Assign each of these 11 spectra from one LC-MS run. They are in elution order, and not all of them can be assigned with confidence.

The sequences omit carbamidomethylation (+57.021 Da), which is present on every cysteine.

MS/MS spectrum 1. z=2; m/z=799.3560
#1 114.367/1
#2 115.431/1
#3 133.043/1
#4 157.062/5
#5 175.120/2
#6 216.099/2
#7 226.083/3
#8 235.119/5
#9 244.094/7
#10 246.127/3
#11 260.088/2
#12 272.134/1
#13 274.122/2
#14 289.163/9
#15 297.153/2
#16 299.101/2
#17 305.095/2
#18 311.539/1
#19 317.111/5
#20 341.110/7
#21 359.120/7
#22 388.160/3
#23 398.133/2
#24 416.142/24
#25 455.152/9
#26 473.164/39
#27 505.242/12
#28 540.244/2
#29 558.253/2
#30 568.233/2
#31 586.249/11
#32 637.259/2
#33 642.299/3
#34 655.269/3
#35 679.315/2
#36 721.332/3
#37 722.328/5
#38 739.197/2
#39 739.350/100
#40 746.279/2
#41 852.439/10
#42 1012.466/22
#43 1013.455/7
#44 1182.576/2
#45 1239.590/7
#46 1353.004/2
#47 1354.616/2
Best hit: (+27.99)-GASDGGICIPHSENR, high
Error: +1.5 ppm
Intensity explained: 91%
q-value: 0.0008
Source protein: Large ribosomal subunit protein uL18 C-terminal eukaryotes domain-containing protein (SMACR_05557, A0A8S8ZYM3)
Stretches of unproven order: G1-A2, S12-E13
Matched peaks:
- y6+, 739.350
- b6+, 473.164
- b5+, 416.142
- y8+, 1012.466
- y4+, 505.242
- b7+, 586.249
- y7+, 852.439
- b6-H2O+, 455.152
- y2+, 289.163
- y11+, 1239.590
- b4-H2O+, 341.110
- b4+, 359.120
- b3+, 244.094
- PH internal, 235.119
- b2+, 157.062
- SDGG internal, 317.111
- y6-NH3+, 722.328
- IC-CO internal, 246.127
- y13++, 721.332
- y5+, 642.299
- b3-H2O+, 226.083
- y1+, 175.120
- a7+, 558.253
- a3+, 216.099
- y12+, 1354.616
- SDG internal, 260.088
- b7-H2O+, 568.233
- b5-H2O+, 398.133
- b8+, 746.279
- y10+, 1182.576
- IC internal, 274.122
- imm(C(cam)), 133.043
- y2-NH3+, 272.134

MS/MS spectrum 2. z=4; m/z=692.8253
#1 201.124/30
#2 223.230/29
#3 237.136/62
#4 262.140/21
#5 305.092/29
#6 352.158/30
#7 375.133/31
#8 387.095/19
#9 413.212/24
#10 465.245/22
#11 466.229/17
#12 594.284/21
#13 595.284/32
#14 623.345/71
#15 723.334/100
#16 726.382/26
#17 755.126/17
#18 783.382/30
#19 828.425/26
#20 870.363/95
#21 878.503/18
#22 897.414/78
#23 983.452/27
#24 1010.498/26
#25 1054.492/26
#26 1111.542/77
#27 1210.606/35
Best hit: VHDLEEM(+15.99)LAQCDVVTINCPLHEK isolated at M+2, low or VHDLEEM(+15.99)LAQ(+0.98)CDVVTINCPLHEK isolated at M+1, low
Either deamidation, or the instrument picked a heavier isotope.
Source protein: Formate dehydrogenase (SMACR_02657, A0A8S9A2M9)
Matched peaks, assuming the first:
- b6+, 723.334
- b7+, 870.363
- y7+, 897.414
- y9+, 1111.542
- y5+, 623.345
- b2+, 237.136
- y10+, 1210.606
- y15+++, 595.284
- CDV internal, 375.133
- b3+, 352.158
- VT internal, 201.124
- y6+, 783.382
- b8+, 983.452
- b9+, 1054.492
- y8+, 1010.498
- y3+, 413.212
- b4+, 465.245
- b5+, 594.284

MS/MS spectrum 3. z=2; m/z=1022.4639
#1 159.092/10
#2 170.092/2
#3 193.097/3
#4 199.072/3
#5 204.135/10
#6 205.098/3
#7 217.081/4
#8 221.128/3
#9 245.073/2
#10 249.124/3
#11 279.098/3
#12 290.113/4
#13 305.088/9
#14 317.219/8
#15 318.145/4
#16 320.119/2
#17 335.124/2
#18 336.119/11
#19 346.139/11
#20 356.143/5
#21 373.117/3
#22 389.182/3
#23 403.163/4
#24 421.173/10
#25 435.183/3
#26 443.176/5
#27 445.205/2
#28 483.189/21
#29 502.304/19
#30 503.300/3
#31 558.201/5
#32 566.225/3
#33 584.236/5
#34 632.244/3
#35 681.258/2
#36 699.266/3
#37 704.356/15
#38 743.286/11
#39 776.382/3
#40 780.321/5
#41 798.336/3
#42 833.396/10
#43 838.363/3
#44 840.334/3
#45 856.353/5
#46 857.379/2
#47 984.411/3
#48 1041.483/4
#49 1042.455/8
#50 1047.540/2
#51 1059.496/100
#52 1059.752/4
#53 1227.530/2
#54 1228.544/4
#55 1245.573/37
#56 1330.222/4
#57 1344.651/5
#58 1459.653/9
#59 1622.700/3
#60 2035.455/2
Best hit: DTFGYDVWPEESDGQLGK isolated at M+1, very high
Intensity explained: 79%
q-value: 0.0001
Source protein: NADP-dependent oxidoreductase domain-containing protein (SMACR_05610, A0A8S8ZPD0)
Stretches of unproven order: D1-T2, F3-G4, P9-E10, S12-D13, G14-Q15, G17-K18
Matched peaks:
- y10+, 1059.496
- y11+, 1245.573
- FGYD internal, 483.189
- y5+, 502.304
- y7+, 704.356
- GYD internal, 336.119
- b3-H2O+, 346.139
- y2+, 204.135
- y8+, 833.396
- b4+, 421.173
- imm(W), 159.092
- y13+, 1459.653
- y3+, 317.219
- y10-NH3+, 1042.455
- PEE internal, 356.143
- b5+, 584.236
- PEESD internal, 558.201
- PEES internal, 443.176
- y12+, 1344.651
- b7-H2O+, 780.321
- b2+, 217.081
- b4-H2O+, 403.163
- y11-NH3+, 1228.544
- y10-H2O+, 1041.483
- b8+, 984.411
- FG internal, 205.098
- b7+, 798.336
- YD internal, 279.098
- b5-H2O+, 566.225
- TF-CO internal, 221.128
- b6+, 699.266
- TF internal, 249.124
- b2-H2O+, 199.072
- b6-H2O+, 681.258

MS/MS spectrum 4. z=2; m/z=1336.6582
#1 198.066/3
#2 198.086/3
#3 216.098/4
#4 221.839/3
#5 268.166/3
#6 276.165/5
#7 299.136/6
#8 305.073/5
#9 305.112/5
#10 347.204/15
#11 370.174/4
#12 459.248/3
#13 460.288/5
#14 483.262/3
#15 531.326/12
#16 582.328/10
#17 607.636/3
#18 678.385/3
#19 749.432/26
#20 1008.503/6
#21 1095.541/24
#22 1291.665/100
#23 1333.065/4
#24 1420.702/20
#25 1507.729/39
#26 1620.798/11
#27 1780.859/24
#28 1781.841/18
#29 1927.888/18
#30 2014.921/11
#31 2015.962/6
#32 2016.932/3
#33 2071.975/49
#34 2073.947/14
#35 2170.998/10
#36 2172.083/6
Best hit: LATNTVGSFCLSEPVSGSDAFALATR isolated at M+1, very high
Intensity explained: 81%
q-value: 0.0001
Source protein: short-chain 2-methylacyl-CoA dehydrogenase (SMACR_04665, A0A8S8ZVA9)
Stretches of unproven order: L1-V6, P14-V15, G17-D19, T25-R26
Matched peaks:
- y13+, 1291.665
- y20+, 2071.975
- y15+, 1507.729
- y7+, 749.432
- y11+, 1095.541
- y17+, 1780.859
- y14+, 1420.702
- y18+, 1927.888
- y3+, 347.204
- y5+, 531.326
- y16+, 1620.798
- y19+, 2014.921
- b6-H2O+, 582.328
- y10+, 1008.503
- y2+, 276.165
- y4+, 460.288
- TN internal, 216.098
- b5-H2O+, 483.262
- b3-H2O+, 268.166
- TN-H2O internal, 198.086
- y6+, 678.385

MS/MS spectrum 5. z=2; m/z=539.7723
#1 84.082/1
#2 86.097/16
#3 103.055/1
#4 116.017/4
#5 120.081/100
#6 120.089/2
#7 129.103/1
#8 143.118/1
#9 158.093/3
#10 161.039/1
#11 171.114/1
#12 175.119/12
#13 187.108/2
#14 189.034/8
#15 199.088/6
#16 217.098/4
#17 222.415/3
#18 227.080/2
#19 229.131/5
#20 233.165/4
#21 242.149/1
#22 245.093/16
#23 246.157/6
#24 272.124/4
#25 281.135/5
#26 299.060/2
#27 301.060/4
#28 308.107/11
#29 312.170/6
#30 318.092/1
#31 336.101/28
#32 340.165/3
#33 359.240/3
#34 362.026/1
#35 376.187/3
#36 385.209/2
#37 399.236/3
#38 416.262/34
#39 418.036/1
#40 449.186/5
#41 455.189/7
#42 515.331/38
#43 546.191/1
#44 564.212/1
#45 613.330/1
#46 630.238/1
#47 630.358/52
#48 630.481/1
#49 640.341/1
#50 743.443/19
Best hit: (+27.99)-CFLDVGLAR, high
Error: +2.2 ppm
Intensity explained: 82%
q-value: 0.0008
Source protein: Ribosomal protein L5 homologue (smu4331, Q2WEJ8)
Stretches of unproven order: none
Matched peaks:
- imm(F), 120.081
- y6+, 630.358
- y5+, 515.331
- y4+, 416.262
- b2+, 336.101
- y7+, 743.443
- imm(L/I), 86.097
- y1+, 175.119
- a2+, 308.107
- b1+, 189.034
- y2+, 246.157
- y2-NH3+, 229.131
- b3+, 449.186
- DVG internal, 272.124
- y3+, 359.240
- y4-NH3+, 399.236
- FLD internal, 376.187
- y1-NH3+, 158.093
- LDVG internal, 385.209
- a1+, 161.039
- b2-H2O+, 318.092
- b4+, 564.212
- y6-NH3+, 613.330
- GLA internal, 242.149
- GL internal, 171.114
- GL-CO internal, 143.118

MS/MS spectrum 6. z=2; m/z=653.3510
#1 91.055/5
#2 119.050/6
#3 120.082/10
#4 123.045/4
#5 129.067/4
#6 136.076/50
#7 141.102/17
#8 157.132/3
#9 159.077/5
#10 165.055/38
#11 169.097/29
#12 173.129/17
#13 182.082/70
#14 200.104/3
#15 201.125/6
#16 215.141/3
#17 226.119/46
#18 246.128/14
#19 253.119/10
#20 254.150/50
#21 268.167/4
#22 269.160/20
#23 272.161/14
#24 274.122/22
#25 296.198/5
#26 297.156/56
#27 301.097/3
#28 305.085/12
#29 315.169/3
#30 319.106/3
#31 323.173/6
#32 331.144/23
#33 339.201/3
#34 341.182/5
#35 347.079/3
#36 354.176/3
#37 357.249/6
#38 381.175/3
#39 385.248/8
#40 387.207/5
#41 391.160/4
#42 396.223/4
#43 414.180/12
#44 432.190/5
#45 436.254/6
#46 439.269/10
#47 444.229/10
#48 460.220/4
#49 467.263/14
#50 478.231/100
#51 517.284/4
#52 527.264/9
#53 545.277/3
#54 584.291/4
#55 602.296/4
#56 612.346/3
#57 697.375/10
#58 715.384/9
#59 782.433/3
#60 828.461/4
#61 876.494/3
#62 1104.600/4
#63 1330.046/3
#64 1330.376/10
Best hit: GTIICIGLPAGAY, high
Error: +5.8 ppm
Intensity explained: 71%
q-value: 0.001
Source protein: alcohol dehydrogenase (SMACR_02442, A0A8S8ZTK0)
Termini: one end was not made by the enzyme
Stretches of unproven order: G1-T2, I6-G7, A10-G11
Matched peaks:
- y5+, 478.231
- y1+, 182.082
- PAGA internal, 297.156
- b3-H2O+, 254.150
- imm(Y), 136.076
- PAG internal, 226.119
- PA internal, 169.097
- CIG internal, 331.144
- IC internal, 274.122
- PA-CO internal, 141.102
- b3+, 272.161
- IC-CO internal, 246.128
- y2+, 253.119
- ICIG internal, 444.229
- b7-H2O+, 697.375
- b5-H2O+, 527.264
- b7+, 715.384
- b4+, 385.248
- a4+, 357.249
- IIC internal, 387.207
- b2+, 159.077
- a5+, 517.284
- GLP internal, 268.167
- AG internal, 129.067
- b8+, 828.461
- b5+, 545.277
- AGA internal, 200.104
- TI internal, 215.141
- GLPA internal, 339.201
- y4+, 381.175

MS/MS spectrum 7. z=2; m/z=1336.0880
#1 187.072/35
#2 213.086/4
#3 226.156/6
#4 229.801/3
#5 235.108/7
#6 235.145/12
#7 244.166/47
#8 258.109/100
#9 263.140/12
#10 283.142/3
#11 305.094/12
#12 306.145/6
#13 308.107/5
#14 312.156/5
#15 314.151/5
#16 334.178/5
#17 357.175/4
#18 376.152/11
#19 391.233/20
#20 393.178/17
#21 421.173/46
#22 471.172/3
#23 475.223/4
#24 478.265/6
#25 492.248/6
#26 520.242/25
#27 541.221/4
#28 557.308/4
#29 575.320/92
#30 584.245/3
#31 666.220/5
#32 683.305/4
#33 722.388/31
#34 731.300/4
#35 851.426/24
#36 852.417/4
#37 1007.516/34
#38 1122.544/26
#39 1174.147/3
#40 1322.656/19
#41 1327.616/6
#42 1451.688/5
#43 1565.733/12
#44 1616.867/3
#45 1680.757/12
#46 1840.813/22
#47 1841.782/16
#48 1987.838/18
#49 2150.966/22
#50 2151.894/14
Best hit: DAAYVYFCDNETVDGVEFPSFPK isolated at M+1, high
Intensity explained: 86%
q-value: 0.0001
Source protein: phosphoserine transaminase (SMACR_04494, A0A8S9A163)
Stretches of unproven order: D1-A2, T12-V13, G15-V16, P22-K23
Matched peaks:
- b3+, 258.109
- y5+, 575.320
- y2+, 244.166
- b4+, 421.173
- b2+, 187.072
- y9+, 1007.516
- y6+, 722.388
- y10+, 1122.544
- b5+, 520.242
- y7+, 851.426
- y16+, 1840.813
- y18+, 2150.966
- y3+, 391.233
- y12+, 1322.656
- y17+, 1987.838
- a4+, 393.178
- YV-CO internal, 235.145
- y15+, 1680.757
- YV internal, 263.140
- y14+, 1565.733
- AY internal, 235.108
- AAY internal, 306.145
- y2-H2O+, 226.156
- y4+, 478.265
- a5+, 492.248
- y13+, 1451.688
- FC internal, 308.107
- AYV internal, 334.178
- y5-H2O+, 557.308
- b6+, 683.305
- YFC internal, 471.172

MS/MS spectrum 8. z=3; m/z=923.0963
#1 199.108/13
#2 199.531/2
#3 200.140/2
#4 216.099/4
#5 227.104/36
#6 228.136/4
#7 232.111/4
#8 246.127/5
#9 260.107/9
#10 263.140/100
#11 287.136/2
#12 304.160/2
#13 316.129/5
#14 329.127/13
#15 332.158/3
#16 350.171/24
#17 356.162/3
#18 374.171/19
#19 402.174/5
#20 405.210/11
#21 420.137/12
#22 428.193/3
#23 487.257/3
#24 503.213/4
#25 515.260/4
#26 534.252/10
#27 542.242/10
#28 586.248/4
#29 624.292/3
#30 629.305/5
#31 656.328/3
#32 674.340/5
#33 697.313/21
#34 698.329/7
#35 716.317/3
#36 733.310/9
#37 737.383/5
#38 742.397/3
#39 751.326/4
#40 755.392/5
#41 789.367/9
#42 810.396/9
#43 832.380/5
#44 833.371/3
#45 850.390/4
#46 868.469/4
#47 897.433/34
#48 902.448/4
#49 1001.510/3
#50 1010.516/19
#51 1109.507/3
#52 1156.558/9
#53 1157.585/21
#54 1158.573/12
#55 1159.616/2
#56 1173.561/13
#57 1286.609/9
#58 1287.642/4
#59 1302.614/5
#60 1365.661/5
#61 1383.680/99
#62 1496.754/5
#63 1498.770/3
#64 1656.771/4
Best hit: DASQTTFVCVCIPEFLSLYETER isolated at M+2, very high
Intensity explained: 64%
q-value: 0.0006
Source protein: ArsA/GET3 Anion-transporting ATPase-like domain-containing protein (SMACR_06616, A0A8S8ZQ68)
Stretches of unproven order: D1-T5, T6-F7, C9-V10, E22-R23
Matched peaks:
- y11+, 1383.680
- PE internal, 227.104
- y7+, 897.433
- TTF internal, 350.171
- y5+, 697.313
- y9+, 1157.585
- y8+, 1010.516
- PEF internal, 374.171
- y19-H2O++, 1173.561
- PE-CO internal, 199.108
- CVC internal, 420.137
- y3+, 405.210
- y4+, 534.252
- y6+, 810.396
- VC internal, 260.107
- y10+, 1286.609
- b7-H2O+, 733.310
- y11-H2O+, 1365.661
- b8-H2O+, 832.380
- y12+, 1496.754
- b7+, 751.326
- SQ internal, 216.099
- VC-CO internal, 232.111
- y13+, 1656.771
- b5+, 503.213
- b6-H2O+, 586.248
- b8+, 850.390
- b8-NH3+, 833.371
- IPEF internal, 487.257
- TTF-H2O internal, 332.158
- PEF-H2O internal, 356.162
- b10+, 1109.507
- y2-NH3+, 287.136
- y2+, 304.160

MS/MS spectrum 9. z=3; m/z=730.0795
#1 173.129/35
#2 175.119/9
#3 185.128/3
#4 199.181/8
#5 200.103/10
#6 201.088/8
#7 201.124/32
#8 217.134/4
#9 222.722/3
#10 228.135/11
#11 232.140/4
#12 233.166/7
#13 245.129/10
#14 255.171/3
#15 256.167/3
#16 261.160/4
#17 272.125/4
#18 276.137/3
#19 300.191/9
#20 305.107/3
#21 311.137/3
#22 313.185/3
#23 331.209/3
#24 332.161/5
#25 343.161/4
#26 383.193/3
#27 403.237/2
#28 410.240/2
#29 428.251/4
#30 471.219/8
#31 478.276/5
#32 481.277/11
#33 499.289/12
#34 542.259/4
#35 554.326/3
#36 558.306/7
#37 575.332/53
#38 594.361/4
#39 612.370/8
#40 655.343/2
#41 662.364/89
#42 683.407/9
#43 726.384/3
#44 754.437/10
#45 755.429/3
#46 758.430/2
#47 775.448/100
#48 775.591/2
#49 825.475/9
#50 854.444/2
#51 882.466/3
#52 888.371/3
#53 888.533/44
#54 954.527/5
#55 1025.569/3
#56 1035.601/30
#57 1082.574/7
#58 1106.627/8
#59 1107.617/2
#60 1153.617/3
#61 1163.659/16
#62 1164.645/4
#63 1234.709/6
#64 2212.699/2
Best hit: SLVQAIAAAEAGAFLISPFVGR, very high
Error: +5.2 ppm
Intensity explained: 90%
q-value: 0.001
Source protein: Transaldolase (SMACR_05032, A0A8S9A325)
Termini: one end was not made by the enzyme
Stretches of unproven order: S1-L2
Matched peaks:
- y7+, 775.448
- y6+, 662.364
- y5+, 575.332
- y8+, 888.533
- a2+, 173.129
- b2+, 201.124
- y9+, 1035.601
- y11+, 1163.659
- b5+, 499.289
- b5-H2O+, 481.277
- VQ internal, 228.135
- b8+, 754.437
- PF internal, 245.129
- QA internal, 200.103
- b7+, 683.407
- y1+, 175.119
- b3+, 300.191
- b9+, 825.475
- AE internal, 201.088
- b6+, 612.370
- y10+, 1106.627
- FL-CO internal, 233.166
- y5-NH3+, 558.306
- b12+, 1082.574
- y12+, 1234.709
- SPF internal, 332.161
- b10+, 954.527
- y4+, 478.276
- AAAE internal, 343.161
- FL internal, 261.160
- b4+, 428.251
- b6-H2O+, 594.361
- y2+, 232.140
- PF-CO internal, 217.134
- AAE internal, 272.125
- b13+, 1153.617
- b11+, 1025.569
- AIA internal, 256.167
- GAF internal, 276.137
- QAI internal, 313.185
- y3+, 331.209
- AI internal, 185.128
- y7-NH3+, 758.430
- b4-H2O+, 410.240

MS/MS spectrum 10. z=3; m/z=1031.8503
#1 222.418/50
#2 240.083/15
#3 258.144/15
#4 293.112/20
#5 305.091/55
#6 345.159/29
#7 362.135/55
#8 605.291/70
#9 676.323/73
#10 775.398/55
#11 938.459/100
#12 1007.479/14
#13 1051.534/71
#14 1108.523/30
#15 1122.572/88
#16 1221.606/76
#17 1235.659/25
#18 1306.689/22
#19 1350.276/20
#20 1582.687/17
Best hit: VPTFVGADGYTLYECIAIAIYVASQNEK isolated at M+1, high
Intensity explained: 76%
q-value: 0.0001
Source protein: Uncharacterized protein (SMACR_02671, A0A8S9A356)
Stretches of unproven order: V1-Y10, Y13-I16, S24-K28
Matched peaks:
- y8+, 938.459
- y10+, 1122.572
- b12+, 1221.606
- y6+, 676.323
- y9+, 1051.534
- y5+, 605.291
- y7+, 775.398
- b11+, 1108.523
- CIA internal, 345.159
- y11+, 1235.659
- y12+, 1306.689
- YE internal, 293.112
- y2-H2O+, 258.144
- b10+, 1007.479

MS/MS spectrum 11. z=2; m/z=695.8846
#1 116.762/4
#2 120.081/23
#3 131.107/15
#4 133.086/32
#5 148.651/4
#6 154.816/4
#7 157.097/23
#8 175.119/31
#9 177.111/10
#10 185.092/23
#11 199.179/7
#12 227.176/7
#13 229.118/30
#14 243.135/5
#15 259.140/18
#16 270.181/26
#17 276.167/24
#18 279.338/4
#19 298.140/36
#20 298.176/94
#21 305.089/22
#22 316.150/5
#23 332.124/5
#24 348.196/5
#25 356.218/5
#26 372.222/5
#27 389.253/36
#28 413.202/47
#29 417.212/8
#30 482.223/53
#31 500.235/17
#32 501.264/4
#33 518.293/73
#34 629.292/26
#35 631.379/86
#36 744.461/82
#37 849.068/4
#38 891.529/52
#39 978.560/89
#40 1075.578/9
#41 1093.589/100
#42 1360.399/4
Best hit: (+27.99)-GVLDSFLIEITR, high
Error: +3.1 ppm
Intensity explained: 89%
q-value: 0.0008
Source protein: 6-phosphogluconate dehydrogenase, decarboxylating (SMACR_02832, A0A8S9A005)
Stretches of unproven order: G1-V2
Matched peaks:
- y9+, 1093.589
- b3+, 298.176
- y8+, 978.560
- y5+, 631.379
- y6+, 744.461
- y4+, 518.293
- b5-H2O+, 482.223
- y7+, 891.529
- b4+, 413.202
- y3+, 389.253
- LDS-H2O internal, 298.140
- y1+, 175.119
- LD internal, 229.118
- a3+, 270.181
- b6-H2O+, 629.292
- y2+, 276.167
- a2+, 157.097
- b2+, 185.092
- imm(F), 120.081
- y2-NH3+, 259.140
- b5+, 500.235
- y9-H2O+, 1075.578
- LI internal, 227.176
- LI-CO internal, 199.179
- LDS internal, 316.150
- IE internal, 243.135
- y3-NH3+, 372.222
- LIE internal, 356.218
- y4-NH3+, 501.264

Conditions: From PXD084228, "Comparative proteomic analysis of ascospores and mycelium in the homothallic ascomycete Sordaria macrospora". The origin of the sample is Sordaria macrospora. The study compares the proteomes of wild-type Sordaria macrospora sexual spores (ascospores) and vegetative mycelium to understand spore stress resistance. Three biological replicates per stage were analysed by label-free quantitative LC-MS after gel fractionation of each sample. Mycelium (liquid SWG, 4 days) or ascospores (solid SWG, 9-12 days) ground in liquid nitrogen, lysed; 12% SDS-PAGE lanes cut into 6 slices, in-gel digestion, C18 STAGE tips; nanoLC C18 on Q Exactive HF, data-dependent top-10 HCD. Peptides were generated by digestion with trypsin. The spectra come from Q Exactive HF, and fragmentation was by HCD.